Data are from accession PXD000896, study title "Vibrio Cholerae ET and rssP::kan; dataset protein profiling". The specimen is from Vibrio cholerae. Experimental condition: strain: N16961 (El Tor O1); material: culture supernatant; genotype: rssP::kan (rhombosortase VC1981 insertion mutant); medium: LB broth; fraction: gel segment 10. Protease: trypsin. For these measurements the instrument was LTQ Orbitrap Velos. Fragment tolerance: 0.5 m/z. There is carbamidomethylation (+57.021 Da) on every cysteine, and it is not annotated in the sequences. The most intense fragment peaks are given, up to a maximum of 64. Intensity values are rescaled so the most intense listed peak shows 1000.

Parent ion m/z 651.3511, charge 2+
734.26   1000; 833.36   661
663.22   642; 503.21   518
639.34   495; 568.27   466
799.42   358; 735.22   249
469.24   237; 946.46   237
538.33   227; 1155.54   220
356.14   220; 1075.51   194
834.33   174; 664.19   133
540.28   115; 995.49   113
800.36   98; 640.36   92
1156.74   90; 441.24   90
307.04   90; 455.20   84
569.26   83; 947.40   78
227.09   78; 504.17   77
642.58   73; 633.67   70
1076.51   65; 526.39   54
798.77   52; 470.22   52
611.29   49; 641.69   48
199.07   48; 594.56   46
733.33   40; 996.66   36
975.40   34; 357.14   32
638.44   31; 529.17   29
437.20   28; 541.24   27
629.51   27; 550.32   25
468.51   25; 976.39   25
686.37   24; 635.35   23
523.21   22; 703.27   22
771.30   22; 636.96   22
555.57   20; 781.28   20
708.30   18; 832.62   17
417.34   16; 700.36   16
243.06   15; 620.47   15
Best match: LLEIVACPVCK - secure
PTMs: only the fixed ones | Molecular formula: C57H100N14O16S2 | Error: -0.5 ppm | Bonds covered: 8 of 10 | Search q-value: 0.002 | Protein match: UPF0434 protein VC_1876 (VC_1876, Q9KQX1) | Protein's organism: Vibrio cholerae | Precursor neutral mass: 1300.688 Da
What each peak is: 199.07 -> a2 | 227.09 -> b2 | 307.04 -> y2 | 356.14 -> b3 | 357.14 -> b3 13C | 441.24 -> a4 | 469.24 -> b4 | 470.22 -> b4 13C | 503.21 -> y4 | 504.17 -> y4 13C | 538.33 -> y9++ | 540.28 -> a5 | 550.32 -> b5-H2O | 568.27 -> b5 | 569.26 -> b5 13C | 639.34 -> b6 | 640.36 -> b6 13C | 663.22 -> y5 | 664.19 -> y5 13C | 734.26 -> y6 | 735.22 -> y6 13C | 781.28 -> b7-H2O | 799.42 -> b7 | 800.36 -> b7 13C | 833.36 -> y7 | 834.33 -> y7 13C | 946.46 -> y8 | 947.40 -> y8 13C | 995.49 -> b9 | 996.66 -> b9 13C | 1075.51 -> y9 | 1076.51 -> y9 13C | 1155.54 -> b10 | 1156.74 -> b10 13C